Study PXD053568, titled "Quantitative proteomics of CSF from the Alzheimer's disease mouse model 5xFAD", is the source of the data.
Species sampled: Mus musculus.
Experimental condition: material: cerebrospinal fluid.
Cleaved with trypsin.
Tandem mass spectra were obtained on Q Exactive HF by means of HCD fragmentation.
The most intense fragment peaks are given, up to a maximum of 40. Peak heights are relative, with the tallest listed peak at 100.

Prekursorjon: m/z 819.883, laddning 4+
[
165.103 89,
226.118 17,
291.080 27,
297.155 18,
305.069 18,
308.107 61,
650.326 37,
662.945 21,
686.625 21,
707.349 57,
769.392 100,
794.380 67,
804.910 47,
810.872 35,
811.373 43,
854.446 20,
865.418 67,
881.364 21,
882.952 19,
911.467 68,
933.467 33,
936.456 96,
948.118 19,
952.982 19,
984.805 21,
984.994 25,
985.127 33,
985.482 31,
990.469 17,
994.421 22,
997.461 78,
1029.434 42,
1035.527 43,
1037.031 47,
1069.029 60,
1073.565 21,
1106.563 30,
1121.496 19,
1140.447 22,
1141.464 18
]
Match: unidentified